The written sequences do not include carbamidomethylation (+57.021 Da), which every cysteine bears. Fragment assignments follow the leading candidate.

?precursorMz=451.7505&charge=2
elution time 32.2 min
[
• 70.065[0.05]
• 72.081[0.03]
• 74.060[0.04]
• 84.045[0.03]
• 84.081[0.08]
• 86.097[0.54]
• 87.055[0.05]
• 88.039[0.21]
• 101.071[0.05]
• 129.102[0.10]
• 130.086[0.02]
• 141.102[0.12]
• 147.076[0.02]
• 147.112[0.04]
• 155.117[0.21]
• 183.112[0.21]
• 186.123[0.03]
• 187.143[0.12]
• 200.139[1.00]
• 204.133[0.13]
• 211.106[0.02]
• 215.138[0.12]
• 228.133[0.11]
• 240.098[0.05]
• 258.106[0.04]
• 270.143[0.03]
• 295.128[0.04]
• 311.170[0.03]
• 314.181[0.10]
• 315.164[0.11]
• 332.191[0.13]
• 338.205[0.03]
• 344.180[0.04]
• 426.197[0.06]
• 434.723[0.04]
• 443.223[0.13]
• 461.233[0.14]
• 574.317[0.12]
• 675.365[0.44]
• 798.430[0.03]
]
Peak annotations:
147.112 → y1 +K
204.133 → y2 +G
332.191 → y3 +Q
461.233 → y4 +E
574.317 → y5 +L
675.365 → y6 +T
228.133 → b2 +NI
129.102 → y1-H2O
130.086 → y1-NH3
186.123 → y2-H2O
314.181 → y3-H2O
315.164 → y3-NH3
443.223 → y4-H2O
211.106 → b2-NH3
311.170 → b3-H2O
87.055 → a1
200.139 → a2
187.143 → IT-CO internal
215.138 → IT internal
240.098 → EQ-H2O internal
258.106 → EQ internal
344.180 → TLE internal
74.060 → imm. T
84.045 → imm. E-H2O
84.081 → imm. K-NH3
86.097 → imm. L/I
101.071 → imm. Q
Candidate sequences:
1. NITLEQGK (prob. 99%)
Mods: none
Chemical formula: C38H67N11O14
Monoisotopic mass: 901.4869 Da
Share of listed intensity explained: 78%
Cleavages seen: 6 of 7
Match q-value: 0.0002
Neutral mass: 901.486 Da
Order taken from the database: N1-I2

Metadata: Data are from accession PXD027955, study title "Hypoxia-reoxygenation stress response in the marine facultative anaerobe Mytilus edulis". Taxonomy: Mytilus edulis. The peptides result from digestion with trypsin. Recorded on Q Exactive.